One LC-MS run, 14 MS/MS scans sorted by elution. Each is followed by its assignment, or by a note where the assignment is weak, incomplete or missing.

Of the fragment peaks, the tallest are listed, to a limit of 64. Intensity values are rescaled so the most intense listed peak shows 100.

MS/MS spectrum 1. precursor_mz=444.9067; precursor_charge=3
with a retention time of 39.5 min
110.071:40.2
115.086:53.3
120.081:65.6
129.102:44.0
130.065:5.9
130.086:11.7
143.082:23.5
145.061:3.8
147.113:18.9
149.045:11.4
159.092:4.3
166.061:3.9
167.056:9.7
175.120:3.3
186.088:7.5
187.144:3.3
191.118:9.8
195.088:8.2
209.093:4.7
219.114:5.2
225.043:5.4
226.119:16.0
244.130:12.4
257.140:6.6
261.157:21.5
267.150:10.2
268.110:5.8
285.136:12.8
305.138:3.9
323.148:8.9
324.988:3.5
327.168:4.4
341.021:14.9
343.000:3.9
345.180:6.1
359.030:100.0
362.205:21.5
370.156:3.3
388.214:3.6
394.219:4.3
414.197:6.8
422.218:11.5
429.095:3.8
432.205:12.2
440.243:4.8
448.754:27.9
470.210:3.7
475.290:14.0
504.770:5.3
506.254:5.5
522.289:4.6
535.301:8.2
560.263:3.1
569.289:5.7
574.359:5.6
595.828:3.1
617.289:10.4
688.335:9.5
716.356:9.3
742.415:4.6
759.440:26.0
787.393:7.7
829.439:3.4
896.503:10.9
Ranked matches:
1. AAFFHGQVLTNK, near certain, 99%
Bonds covered: 9 of 11
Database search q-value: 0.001
Observed mass: 1331.698 Da
Annotation: [(110.071, "H immonium"), (115.086, "a2"), (120.081, "F immonium"), (129.102, "y1-H2O"), (130.086, "y1-NH3"), (143.082, "b2"), (147.113, "y1"), (186.088, "GQ internal"), (191.118, "AF-CO internal"), (195.088, "HG internal"), (219.114, "AF internal"), (244.130, "y2-NH3"), (257.140, "FH-CO internal"), (261.157, "y2"), (285.136, "FH internal"), (323.148, "HGQ internal"), (345.180, "y3-NH3"), (362.205, "y3"), (422.218, "HGQV internal"), (432.205, "FFH internal"), (440.243, "y8-NH3²⁺"), (448.754, "y8²⁺"), (475.290, "y4"), (522.289, "y9²⁺"), (574.359, "y5"), (595.828, "y10²⁺"), (742.415, "y7-NH3"), (759.440, "y7"), (896.503, "y8")]

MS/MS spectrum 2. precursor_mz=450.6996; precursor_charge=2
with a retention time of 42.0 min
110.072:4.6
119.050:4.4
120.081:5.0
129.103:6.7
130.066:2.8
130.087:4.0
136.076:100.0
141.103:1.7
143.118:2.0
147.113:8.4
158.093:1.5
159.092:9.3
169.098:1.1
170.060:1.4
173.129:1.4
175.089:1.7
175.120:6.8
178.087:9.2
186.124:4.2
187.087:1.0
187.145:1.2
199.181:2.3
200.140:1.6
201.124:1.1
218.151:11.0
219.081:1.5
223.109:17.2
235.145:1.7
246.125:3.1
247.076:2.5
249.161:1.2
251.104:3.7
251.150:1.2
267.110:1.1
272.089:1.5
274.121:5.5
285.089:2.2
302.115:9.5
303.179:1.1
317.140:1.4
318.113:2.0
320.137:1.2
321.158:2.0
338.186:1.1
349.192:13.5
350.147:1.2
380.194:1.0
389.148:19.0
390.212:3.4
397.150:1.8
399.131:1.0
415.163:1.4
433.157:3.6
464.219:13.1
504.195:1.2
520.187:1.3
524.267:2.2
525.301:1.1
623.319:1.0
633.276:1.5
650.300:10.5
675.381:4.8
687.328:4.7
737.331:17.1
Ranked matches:
1. YSWDMAK, near certain, 99%
Bonds covered: 6 of 6
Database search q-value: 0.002
Observed mass: 899.385 Da
Annotation: [(129.103, "y1-H2O"), (130.087, "y1-NH3"), (136.076, "Y immonium"), (147.113, "y1"), (159.092, "W immonium"), (200.140, "y2-H2O"), (201.124, "y2-NH3"), (218.151, "y2"), (219.081, "DM-CO internal"), (223.109, "a2"), (246.125, "SW-CO internal"), (247.076, "DM internal"), (251.104, "b2"), (274.121, "SW internal"), (302.115, "WD internal"), (317.140, "y5-NH3²⁺"), (318.113, "DMA internal"), (349.192, "y3"), (389.148, "SWD internal"), (433.157, "WDM internal"), (464.219, "y4"), (504.195, "WDMA internal"), (520.187, "SWDM internal"), (633.276, "y5-NH3"), (650.300, "y5"), (737.331, "y6")]

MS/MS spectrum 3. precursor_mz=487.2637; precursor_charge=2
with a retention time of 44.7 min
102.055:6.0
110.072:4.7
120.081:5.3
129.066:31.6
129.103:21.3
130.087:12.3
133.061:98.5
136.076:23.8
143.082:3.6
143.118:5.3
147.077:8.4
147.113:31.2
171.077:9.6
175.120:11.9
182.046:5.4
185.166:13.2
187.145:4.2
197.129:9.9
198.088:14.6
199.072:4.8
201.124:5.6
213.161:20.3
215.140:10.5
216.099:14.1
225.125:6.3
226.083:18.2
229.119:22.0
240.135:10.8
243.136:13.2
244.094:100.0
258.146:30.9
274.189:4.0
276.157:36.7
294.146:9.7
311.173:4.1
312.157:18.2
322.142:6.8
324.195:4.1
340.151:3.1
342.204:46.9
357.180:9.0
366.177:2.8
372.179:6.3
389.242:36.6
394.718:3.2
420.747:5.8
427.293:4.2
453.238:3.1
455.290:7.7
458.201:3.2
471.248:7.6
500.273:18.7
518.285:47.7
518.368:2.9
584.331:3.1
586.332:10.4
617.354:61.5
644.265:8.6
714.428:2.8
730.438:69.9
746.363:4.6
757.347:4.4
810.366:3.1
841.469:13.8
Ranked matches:
1. N(deam)QLVEIEK, very likely, 90%
2. NQ(deam)LVEIEK, long shot, 10%
The fragments leave the site open.
Bonds covered: 6 of 7
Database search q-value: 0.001
Observed mass: 972.513 Da
Annotation (first sequence): [(102.055, "E immonium"), (129.103, "y1-H2O"), (130.087, "y1-NH3"), (147.113, "y1"), (185.166, "LV-CO internal"), (201.124, "VE-CO internal"), (213.161, "LV internal"), (215.140, "EI-CO internal"), (216.099, "a2"), (225.125, "EI-H2O internal"), (226.083, "b2-H2O"), (229.119, "VE internal"), (243.136, "EI internal"), (244.094, "b2"), (258.146, "y2-H2O"), (276.157, "y2"), (324.195, "LVE-H2O internal"), (340.151, "b3-NH3"), (342.204, "LVE internal"), (357.180, "b3"), (372.179, "EIE internal"), (389.242, "y3"), (420.747, "y7-H2O²⁺"), (455.290, "LVEI internal"), (471.248, "VEIE internal"), (500.273, "y4-H2O"), (518.285, "y4"), (617.354, "y5"), (730.438, "y6"), (841.469, "y7-NH3")]

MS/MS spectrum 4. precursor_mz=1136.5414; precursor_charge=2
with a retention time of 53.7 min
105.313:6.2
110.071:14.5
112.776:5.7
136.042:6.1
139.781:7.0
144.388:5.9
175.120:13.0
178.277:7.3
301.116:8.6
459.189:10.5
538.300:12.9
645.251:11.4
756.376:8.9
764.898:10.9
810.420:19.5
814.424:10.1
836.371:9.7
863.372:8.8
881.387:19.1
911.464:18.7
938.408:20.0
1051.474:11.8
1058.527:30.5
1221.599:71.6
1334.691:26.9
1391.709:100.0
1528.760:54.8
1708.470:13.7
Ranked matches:
1. SAGNEADVHGIYFTGNTYLSR, very likely, 90%
Bonds covered: 11 of 20
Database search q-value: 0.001
Observed mass: 2271.068 Da
Annotation: [(110.071, "H immonium"), (175.120, "y1"), (301.116, "GNE internal"), (459.189, "b5"), (538.300, "y4"), (645.251, "b7"), (756.376, "y13-NH3²⁺"), (764.898, "y13²⁺"), (810.420, "y7"), (814.424, "y14²⁺"), (863.372, "b9-H2O"), (881.387, "b9"), (911.464, "y8"), (938.408, "b10"), (1051.474, "b11"), (1058.527, "y9"), (1221.599, "y10"), (1334.691, "y11"), (1391.709, "y12"), (1528.760, "y13")]

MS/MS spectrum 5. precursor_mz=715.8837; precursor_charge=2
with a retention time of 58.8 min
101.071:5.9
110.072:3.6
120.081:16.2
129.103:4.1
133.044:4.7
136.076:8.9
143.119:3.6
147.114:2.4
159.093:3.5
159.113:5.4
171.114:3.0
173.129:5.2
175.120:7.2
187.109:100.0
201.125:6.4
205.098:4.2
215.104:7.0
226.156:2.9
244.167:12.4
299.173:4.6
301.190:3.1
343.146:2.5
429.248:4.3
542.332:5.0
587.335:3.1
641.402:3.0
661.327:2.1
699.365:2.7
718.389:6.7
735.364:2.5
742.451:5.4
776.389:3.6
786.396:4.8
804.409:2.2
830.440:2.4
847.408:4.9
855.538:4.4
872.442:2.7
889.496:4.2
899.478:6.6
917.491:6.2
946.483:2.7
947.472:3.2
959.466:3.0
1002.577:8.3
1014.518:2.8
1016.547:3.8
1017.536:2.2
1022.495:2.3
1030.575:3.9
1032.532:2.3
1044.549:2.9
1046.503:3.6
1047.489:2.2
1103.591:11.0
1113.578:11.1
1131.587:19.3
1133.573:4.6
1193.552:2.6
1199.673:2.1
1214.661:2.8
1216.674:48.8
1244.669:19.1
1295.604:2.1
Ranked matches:
1. VDLSFRPTQSLPA, near certain, 99%
Bonds covered: 6 of 12
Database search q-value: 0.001
Observed mass: 1429.753 Da
Annotation: [(101.071, "Q immonium"), (120.081, "F immonium"), (173.129, "LS-CO internal"), (187.109, "y2"), (201.125, "LS internal"), (215.104, "b2"), (718.389, "b6"), (1044.549, "b9"), (1103.591, "y10"), (1113.578, "b10-H2O"), (1131.587, "b10"), (1216.674, "y11"), (1244.669, "b11")]

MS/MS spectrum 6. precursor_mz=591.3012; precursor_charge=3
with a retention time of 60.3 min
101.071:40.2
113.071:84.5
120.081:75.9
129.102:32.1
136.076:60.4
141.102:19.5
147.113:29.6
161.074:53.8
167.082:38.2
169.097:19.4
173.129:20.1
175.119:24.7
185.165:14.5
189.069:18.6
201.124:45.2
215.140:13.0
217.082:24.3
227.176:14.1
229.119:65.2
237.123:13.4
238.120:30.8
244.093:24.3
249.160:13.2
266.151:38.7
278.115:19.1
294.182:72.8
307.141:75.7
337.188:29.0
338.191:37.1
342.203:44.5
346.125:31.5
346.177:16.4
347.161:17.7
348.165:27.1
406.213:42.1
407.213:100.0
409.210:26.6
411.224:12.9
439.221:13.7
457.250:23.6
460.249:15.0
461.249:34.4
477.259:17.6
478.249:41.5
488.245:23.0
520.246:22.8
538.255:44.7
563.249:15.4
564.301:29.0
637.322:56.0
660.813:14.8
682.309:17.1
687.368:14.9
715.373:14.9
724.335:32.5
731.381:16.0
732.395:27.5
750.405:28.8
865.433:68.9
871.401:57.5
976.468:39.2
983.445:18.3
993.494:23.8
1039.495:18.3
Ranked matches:
1. VELLYNPAFC(cam)SAATSK as its M+1 isotope, very likely, 90%
Bonds covered: 7 of 15
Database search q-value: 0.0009
Observed mass: 1770.882 Da (M+1 peak)
Annotation: [(120.081, "F immonium"), (129.102, "y1-H2O"), (136.076, "Y immonium"), (147.113, "y1"), (201.124, "a2"), (229.119, "b2"), (342.203, "b3"), (520.246, "y10²⁺"), (564.301, "y6"), (715.373, "b6-NH3"), (724.335, "y7"), (732.395, "b6"), (871.401, "y8"), (1039.495, "y10")]

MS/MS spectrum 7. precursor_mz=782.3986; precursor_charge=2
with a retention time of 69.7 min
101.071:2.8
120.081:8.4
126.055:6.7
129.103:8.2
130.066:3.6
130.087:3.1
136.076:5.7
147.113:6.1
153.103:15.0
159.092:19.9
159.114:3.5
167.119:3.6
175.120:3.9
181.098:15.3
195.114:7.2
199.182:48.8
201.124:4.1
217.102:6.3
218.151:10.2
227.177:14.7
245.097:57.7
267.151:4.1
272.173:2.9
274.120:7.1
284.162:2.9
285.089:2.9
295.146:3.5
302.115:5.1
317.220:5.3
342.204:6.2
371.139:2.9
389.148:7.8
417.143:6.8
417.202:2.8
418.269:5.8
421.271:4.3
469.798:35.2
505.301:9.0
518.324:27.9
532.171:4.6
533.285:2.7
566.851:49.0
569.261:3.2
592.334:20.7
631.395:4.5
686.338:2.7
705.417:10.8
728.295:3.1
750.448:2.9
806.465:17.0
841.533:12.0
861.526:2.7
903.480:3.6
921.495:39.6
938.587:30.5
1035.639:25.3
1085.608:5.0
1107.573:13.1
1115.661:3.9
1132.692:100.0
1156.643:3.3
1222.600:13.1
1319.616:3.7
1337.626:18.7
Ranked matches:
1. LLDN(deam)WDTLSSTVAK, near certain, 99%
Bonds covered: 12 of 13
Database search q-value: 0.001
Observed mass: 1562.783 Da
Annotation: [(129.103, "y1-H2O"), (130.087, "y1-NH3"), (147.113, "y1"), (159.092, "W immonium"), (199.182, "a2"), (201.124, "y2-NH3"), (218.151, "y2"), (227.177, "b2"), (317.220, "y3"), (342.204, "b3"), (417.143, "DN(deam)W internal"), (417.202, "DTLS internal"), (418.269, "y4"), (505.301, "y5"), (532.171, "DN(deam)WD internal"), (592.334, "y6"), (705.417, "y7"), (806.465, "y8"), (903.480, "y9-H2O"), (921.495, "y9"), (1107.573, "y10"), (1222.600, "y11"), (1319.616, "y12-H2O"), (1337.626, "y12")]

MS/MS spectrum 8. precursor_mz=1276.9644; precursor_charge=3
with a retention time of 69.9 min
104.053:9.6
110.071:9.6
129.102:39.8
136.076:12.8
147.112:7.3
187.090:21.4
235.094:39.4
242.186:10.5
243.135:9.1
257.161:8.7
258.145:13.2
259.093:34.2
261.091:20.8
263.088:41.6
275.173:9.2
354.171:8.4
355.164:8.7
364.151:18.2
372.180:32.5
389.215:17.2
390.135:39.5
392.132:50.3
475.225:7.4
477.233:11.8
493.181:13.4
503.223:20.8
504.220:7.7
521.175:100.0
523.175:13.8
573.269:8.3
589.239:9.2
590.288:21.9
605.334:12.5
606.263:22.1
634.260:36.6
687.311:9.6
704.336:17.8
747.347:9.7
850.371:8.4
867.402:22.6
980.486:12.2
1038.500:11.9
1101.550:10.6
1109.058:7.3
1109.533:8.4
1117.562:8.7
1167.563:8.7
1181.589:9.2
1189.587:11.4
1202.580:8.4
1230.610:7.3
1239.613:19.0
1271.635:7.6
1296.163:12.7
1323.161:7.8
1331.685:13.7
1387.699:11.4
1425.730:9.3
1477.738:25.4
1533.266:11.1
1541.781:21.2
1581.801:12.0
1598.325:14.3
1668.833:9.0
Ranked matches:
1. MMEEIIKYEALVGSHESNIRFLQEIYNSNNQK as its M+1 isotope, long shot, 35%
2. MMEEIIKYEALVGSHESN(deam)IRFLQEIYNSNNQK, long shot, 25%
3. MMEEIIKYEALVGSHESNIRFLQ(deam)EIYNSNNQK, long shot, 10%
Observed mass: 3827.871 Da (M+1 peak)
Annotation (first sequence): [(104.053, "M immonium"), (110.071, "H immonium"), (129.102, "y1-H2O"), (136.076, "Y immonium"), (147.112, "y1"), (235.094, "a2"), (242.186, "IK internal"), (243.135, "EI internal"), (257.161, "y2-H2O"), (258.145, "y2-NH3"), (259.093, "EE internal"), (261.091, "ME internal"), (263.088, "b2"), (275.173, "y2"), (354.171, "EEI-H2O internal"), (364.151, "YEA internal"), (372.180, "EEI internal"), (389.215, "y3"), (390.135, "MEE internal"), (392.132, "b3"), (477.233, "YEAL internal"), (493.181, "a4"), (503.223, "MEEI internal"), (521.175, "b4"), (573.269, "y5-NH3"), (590.288, "y5"), (606.263, "a5"), (634.260, "b5"), (687.311, "y6-NH3"), (704.336, "y6"), (747.347, "b6"), (850.371, "y7-NH3"), (867.402, "y7"), (980.486, "y8"), (1038.500, "b8"), (1109.058, "y18-NH3²⁺"), (1109.533, "y9"), (1117.562, "y18²⁺"), (1167.563, "b9"), (1189.587, "y20²⁺"), (1230.610, "b21-H2O²⁺"), (1239.613, "b21²⁺"), (1296.163, "b22²⁺")]

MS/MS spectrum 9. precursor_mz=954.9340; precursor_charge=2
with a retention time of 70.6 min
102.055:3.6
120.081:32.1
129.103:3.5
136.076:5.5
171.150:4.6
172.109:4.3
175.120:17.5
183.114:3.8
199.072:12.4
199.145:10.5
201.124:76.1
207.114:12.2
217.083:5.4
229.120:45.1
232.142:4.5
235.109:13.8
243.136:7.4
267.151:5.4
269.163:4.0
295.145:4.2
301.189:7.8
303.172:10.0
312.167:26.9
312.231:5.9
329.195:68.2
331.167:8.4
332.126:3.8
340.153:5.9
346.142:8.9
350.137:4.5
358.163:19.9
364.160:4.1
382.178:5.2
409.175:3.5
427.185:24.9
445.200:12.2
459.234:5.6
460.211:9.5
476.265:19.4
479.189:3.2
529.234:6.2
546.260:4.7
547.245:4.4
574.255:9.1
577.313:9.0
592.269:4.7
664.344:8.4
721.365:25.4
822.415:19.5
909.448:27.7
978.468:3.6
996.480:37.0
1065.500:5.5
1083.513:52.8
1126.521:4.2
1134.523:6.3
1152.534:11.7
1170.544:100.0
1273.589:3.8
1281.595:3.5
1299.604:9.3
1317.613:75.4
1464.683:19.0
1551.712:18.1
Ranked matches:
1. DLESFFSSSSTGSTFPGR, near certain, 99%
Bonds covered: 16 of 17
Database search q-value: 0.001
Observed mass: 1907.853 Da
Annotation: [(102.055, "E immonium"), (120.081, "F immonium"), (175.120, "y1"), (199.072, "ES-H2O internal"), (201.124, "a2"), (207.114, "SF-CO internal"), (217.083, "ES internal"), (229.120, "b2"), (232.142, "y2"), (235.109, "SF internal"), (243.136, "LE internal"), (267.151, "FF-CO internal"), (295.145, "FF internal"), (312.167, "y3-NH3"), (329.195, "y3"), (340.153, "b3-H2O"), (358.163, "b3"), (382.178, "SFF internal"), (409.175, "FSSS internal"), (427.185, "b4-H2O"), (445.200, "b4"), (459.234, "y4-NH3"), (476.265, "y4"), (574.255, "b5-H2O"), (577.313, "y5"), (592.269, "b5"), (664.344, "y6"), (721.365, "y7"), (822.415, "y8"), (909.448, "y9"), (978.468, "y10-H2O"), (996.480, "y10"), (1065.500, "y11-H2O"), (1083.513, "y11"), (1152.534, "y12-H2O"), (1170.544, "y12"), (1299.604, "y13-H2O"), (1317.613, "y13"), (1464.683, "y14"), (1551.712, "y15")]

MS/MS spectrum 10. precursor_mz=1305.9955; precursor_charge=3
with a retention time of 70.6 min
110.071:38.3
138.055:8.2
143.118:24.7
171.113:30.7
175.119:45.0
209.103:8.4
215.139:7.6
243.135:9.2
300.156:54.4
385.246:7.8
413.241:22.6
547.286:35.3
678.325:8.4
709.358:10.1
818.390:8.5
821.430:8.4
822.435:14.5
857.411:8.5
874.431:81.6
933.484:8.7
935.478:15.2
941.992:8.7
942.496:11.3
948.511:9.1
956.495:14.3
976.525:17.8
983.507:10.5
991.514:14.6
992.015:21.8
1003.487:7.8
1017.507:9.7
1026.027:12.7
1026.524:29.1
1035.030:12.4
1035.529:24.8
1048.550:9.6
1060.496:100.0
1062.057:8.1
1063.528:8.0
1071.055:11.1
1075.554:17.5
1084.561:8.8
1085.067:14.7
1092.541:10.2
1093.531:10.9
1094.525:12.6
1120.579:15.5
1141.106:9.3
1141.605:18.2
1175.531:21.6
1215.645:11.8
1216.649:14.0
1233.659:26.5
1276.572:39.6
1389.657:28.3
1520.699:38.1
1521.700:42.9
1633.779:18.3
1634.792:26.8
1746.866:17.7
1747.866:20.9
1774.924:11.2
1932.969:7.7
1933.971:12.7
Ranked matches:
1. GIEILNQAHGSLPELSNHASVLIMLTDGEPTEGVTDR as its M+2 isotope, very likely, 95%
Bonds covered: 18 of 36
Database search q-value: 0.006
Observed mass: 3914.965 Da (M+2 peak)
Annotation: [(110.071, "H immonium"), (143.118, "a2"), (171.113, "b2"), (175.119, "y1"), (209.103, "AH internal"), (215.139, "LT internal"), (243.135, "IE internal"), (300.156, "b3"), (385.246, "a4"), (413.241, "b4"), (547.286, "y5"), (678.325, "PELSNH internal"), (821.430, "b16-H2O²⁺"), (822.435, "b8-NH3"), (857.411, "y8-NH3"), (874.431, "y8"), (976.525, "b9"), (991.514, "b19²⁺"), (992.015, "b19²⁺ 13C"), (1026.027, "b20-H2O²⁺"), (1026.524, "b20-NH3²⁺"), (1035.030, "b20²⁺"), (1035.529, "b20²⁺ 13C"), (1060.496, "y10"), (1075.554, "b21-H2O²⁺"), (1084.561, "b21²⁺"), (1085.067, "b21²⁺ 13C"), (1120.579, "b11"), (1141.106, "b22²⁺"), (1141.605, "b22²⁺ 13C"), (1175.531, "y11"), (1215.645, "b12-H2O"), (1216.649, "b12-NH3"), (1233.659, "b12"), (1276.572, "y12"), (1389.657, "y13"), (1520.699, "y14"), (1521.700, "y14 13C"), (1633.779, "y15"), (1634.792, "y15 13C"), (1746.866, "y16"), (1747.866, "y16 13C"), (1932.969, "y18"), (1933.971, "y18 13C")]

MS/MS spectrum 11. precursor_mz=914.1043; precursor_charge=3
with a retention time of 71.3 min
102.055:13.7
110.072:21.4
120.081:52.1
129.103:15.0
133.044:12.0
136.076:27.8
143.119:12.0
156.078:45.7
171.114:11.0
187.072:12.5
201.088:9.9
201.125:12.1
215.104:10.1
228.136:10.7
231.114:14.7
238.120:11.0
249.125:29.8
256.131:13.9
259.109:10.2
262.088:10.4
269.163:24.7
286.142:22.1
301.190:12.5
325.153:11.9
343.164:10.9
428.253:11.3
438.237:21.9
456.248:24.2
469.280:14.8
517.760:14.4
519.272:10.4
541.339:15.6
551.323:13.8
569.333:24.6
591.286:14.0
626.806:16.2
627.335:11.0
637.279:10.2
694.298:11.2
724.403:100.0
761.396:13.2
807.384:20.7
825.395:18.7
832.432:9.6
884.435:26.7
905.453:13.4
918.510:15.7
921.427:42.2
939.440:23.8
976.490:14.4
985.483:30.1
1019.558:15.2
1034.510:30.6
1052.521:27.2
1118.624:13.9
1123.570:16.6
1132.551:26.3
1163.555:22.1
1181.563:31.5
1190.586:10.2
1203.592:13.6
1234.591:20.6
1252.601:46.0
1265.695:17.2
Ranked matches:
1. EFGSPHGINLEAVDAAFTC(cam)PGTSLLH, near certain, 99%
Bonds covered: 13 of 25
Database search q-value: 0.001
Observed mass: 2739.291 Da
Annotation: [(102.055, "a1"), (110.072, "H immonium"), (120.081, "F immonium"), (133.044, "C(cam) immonium"), (143.119, "GI-CO internal"), (156.078, "y1"), (171.114, "GI internal"), (187.072, "DA internal"), (201.088, "EA internal"), (201.125, "SL internal"), (215.104, "VD internal"), (228.136, "IN internal"), (238.120, "PGT-H2O internal"), (249.125, "a2"), (256.131, "PGT internal"), (259.109, "b2-H2O"), (262.088, "TC(cam) internal"), (269.163, "y2"), (286.142, "AVD internal"), (343.164, "PGTS internal"), (456.248, "PGTSL internal"), (469.280, "y4"), (517.760, "b10-H2O²⁺"), (519.272, "PHGIN internal"), (569.333, "PGTSLL internal"), (591.286, "b11²⁺"), (626.806, "b12²⁺"), (637.279, "b6-H2O"), (694.298, "b7-H2O"), (724.403, "y7"), (807.384, "b8-H2O"), (825.395, "b8"), (884.435, "y8"), (921.427, "b9-H2O"), (939.440, "b9"), (985.483, "y9"), (1034.510, "b10-H2O"), (1052.521, "b10"), (1132.551, "y10"), (1163.555, "b11-H2O"), (1181.563, "b11"), (1203.592, "y11"), (1234.591, "b12-H2O"), (1252.601, "b12")]

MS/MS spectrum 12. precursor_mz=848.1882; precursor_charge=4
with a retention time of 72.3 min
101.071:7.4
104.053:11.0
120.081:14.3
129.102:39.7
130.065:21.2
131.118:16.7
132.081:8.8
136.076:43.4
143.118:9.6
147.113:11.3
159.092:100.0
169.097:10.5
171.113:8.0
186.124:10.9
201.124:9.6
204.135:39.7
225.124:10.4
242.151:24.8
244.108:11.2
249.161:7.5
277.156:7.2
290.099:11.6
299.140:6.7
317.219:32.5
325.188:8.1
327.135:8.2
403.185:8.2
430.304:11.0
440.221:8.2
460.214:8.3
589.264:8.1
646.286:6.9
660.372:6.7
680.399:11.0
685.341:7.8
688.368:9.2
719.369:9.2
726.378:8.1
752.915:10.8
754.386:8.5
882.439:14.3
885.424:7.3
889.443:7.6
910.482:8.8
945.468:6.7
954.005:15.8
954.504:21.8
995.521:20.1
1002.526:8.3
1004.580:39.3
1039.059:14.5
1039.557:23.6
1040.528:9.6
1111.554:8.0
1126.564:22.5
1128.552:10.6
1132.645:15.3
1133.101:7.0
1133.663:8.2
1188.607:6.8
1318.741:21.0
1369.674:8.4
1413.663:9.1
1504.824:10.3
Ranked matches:
1. LQEGKYYLMWGISSDLWGEKPNISYIIGK as its M+1 isotope, near certain, 99%
Bonds covered: 17 of 28
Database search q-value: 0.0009
Observed mass: 3388.724 Da (M+1 peak)
Annotation: [(101.071, "Q immonium"), (104.053, "M immonium"), (129.102, "y1-H2O"), (136.076, "Y immonium"), (143.118, "GI-CO internal"), (147.113, "y1"), (159.092, "W immonium"), (171.113, "GI internal"), (186.124, "y2-H2O"), (201.124, "IS internal"), (204.135, "y2"), (225.124, "b2-NH3"), (242.151, "b2"), (244.108, "WG internal"), (249.161, "YL-CO internal"), (277.156, "YL internal"), (290.099, "SSD internal"), (299.140, "YY-CO internal"), (317.219, "y3"), (325.188, "PNI internal"), (327.135, "YY internal"), (403.185, "ISSD internal"), (430.304, "y4"), (440.221, "YYL internal"), (680.399, "y6"), (685.341, "b11²⁺"), (688.368, "PNISYI internal"), (719.369, "b6"), (752.915, "y13²⁺"), (882.439, "b7"), (910.482, "y16²⁺"), (954.005, "y17²⁺"), (954.504, "y17²⁺ 13C"), (995.521, "b8"), (1004.580, "y9"), (1039.059, "y19²⁺"), (1039.557, "y19²⁺ 13C"), (1126.564, "b9"), (1188.607, "y21-H2O²⁺"), (1318.741, "y12"), (1369.674, "b11"), (1504.824, "y13")]

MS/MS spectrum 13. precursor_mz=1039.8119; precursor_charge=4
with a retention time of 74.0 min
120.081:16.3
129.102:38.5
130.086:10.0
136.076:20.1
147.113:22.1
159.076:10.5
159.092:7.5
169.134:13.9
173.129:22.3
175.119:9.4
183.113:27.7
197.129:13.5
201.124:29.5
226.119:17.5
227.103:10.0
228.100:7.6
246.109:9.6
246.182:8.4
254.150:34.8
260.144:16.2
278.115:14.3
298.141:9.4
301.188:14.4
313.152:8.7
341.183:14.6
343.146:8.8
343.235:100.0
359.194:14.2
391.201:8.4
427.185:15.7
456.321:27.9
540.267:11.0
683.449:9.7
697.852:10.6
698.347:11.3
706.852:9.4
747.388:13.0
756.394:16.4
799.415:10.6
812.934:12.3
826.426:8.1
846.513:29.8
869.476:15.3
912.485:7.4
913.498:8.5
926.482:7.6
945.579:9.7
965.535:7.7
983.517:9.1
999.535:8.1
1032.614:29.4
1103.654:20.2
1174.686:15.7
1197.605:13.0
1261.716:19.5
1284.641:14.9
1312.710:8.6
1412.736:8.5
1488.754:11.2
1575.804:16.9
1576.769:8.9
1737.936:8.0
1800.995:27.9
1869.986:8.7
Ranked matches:
1. ISASPQSLC(cam)AVRAVDQSVLLMKPEAELSAASVYNLLPVK as its M+1 isotope, very likely, 90%
Bonds covered: 14 of 38
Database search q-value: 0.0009
Observed mass: 4155.218 Da (M+1 peak)
Annotation: [(129.102, "y1-H2O"), (130.086, "y1-NH3"), (136.076, "Y immonium"), (147.113, "y1"), (159.076, "SA internal"), (169.134, "PV-CO internal"), (173.129, "a2"), (183.113, "b2-H2O"), (197.129, "PV internal"), (201.124, "b2"), (226.119, "PQ internal"), (227.103, "PE internal"), (228.100, "SAS-H2O internal"), (246.109, "SAS internal"), (246.182, "y2"), (254.150, "b3-H2O"), (260.144, "MK internal"), (278.115, "YN internal"), (298.141, "PEA internal"), (313.152, "SPQ internal"), (341.183, "b4-H2O"), (343.235, "y3"), (359.194, "b4"), (391.201, "YNL internal"), (427.185, "PEAE internal"), (456.321, "y4"), (540.267, "PEAEL internal"), (683.449, "y6"), (846.513, "y7"), (926.482, "b18-H2O²⁺"), (945.579, "y8"), (983.517, "b19-NH3²⁺"), (1032.614, "y9"), (1103.654, "y10"), (1174.686, "y11"), (1261.716, "y12"), (1800.995, "y17")]

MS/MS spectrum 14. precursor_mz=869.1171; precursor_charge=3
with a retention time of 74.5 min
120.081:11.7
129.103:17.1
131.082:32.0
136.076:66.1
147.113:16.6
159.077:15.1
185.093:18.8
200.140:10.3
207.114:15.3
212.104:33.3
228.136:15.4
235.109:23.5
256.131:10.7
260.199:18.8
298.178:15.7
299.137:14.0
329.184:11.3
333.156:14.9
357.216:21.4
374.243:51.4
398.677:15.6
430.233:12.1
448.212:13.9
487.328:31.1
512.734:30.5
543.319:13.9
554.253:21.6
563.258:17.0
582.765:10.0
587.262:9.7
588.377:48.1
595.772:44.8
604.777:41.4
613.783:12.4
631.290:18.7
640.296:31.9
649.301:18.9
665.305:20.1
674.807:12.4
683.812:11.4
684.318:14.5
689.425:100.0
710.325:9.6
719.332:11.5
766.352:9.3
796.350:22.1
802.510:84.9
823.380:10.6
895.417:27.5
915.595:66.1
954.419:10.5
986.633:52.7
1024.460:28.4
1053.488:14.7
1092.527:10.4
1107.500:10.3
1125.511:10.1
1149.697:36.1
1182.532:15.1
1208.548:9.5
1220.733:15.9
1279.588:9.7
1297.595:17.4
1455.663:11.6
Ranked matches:
1. SAPNSGTAHMVETTAYALLTTLNLK as its M+1 isotope, near certain, 99%
Bonds covered: 17 of 24
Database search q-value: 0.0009
Observed mass: 2604.329 Da (M+1 peak)
Annotation: [(129.103, "y1-H2O"), (131.082, "a2"), (136.076, "Y immonium"), (147.113, "y1"), (159.077, "b2"), (207.114, "AY-CO internal"), (212.104, "PN internal"), (228.136, "a3"), (235.109, "AY internal"), (256.131, "b3"), (260.199, "y2"), (299.137, "PNS internal"), (329.184, "TLN internal"), (357.216, "y3-NH3"), (374.243, "y3"), (430.233, "TTLN internal"), (487.328, "y4"), (582.765, "b12-H2O²⁺"), (588.377, "y5"), (683.812, "b14-H2O²⁺"), (684.318, "b14-H2O²⁺ 13C"), (689.425, "y6"), (719.332, "b15-H2O²⁺"), (802.510, "y7"), (823.380, "b9"), (915.595, "y8"), (954.419, "b10"), (986.633, "y9"), (1053.488, "b11"), (1149.697, "y10"), (1182.532, "b12"), (1220.733, "y11"), (1455.663, "b15")]

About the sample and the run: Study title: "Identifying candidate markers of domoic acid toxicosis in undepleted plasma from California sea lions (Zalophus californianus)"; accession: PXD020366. The sample derives from Zalophus californianus. The sample: material: plasma, undepleted. Proteins were cut into peptides with trypsin. The peptides were measured on Orbitrap Fusion Lumos.